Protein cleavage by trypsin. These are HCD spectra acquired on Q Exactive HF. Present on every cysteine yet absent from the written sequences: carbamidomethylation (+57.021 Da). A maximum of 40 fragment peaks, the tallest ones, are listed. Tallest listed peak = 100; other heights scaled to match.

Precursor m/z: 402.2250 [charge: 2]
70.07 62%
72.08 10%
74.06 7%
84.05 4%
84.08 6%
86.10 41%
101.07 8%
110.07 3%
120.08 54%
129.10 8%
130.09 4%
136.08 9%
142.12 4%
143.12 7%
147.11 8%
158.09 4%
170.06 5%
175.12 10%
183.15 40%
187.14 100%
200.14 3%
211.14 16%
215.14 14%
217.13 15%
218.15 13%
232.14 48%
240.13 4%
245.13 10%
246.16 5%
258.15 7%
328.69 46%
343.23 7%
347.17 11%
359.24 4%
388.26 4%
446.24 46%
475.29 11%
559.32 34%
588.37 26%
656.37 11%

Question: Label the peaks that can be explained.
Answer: {"70.07": "Imm-P", "72.08": "Imm-V", "86.10": "Imm-L/I", "120.08": "Imm-F", "158.09": "y1-NH3+", "175.12": "y1+", "183.15": "PI-CO internal", "211.14": "PI internal", "217.13": "a2+", "232.14": "y2+", "245.13": "b2+", "328.69": "y6++", "347.17": "y3+", "446.24": "y4+", "559.32": "y5+", "656.37": "y6+"}

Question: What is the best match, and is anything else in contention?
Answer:
1) FPIVDGR, firm

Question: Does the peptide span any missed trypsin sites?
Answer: Zero missed sites.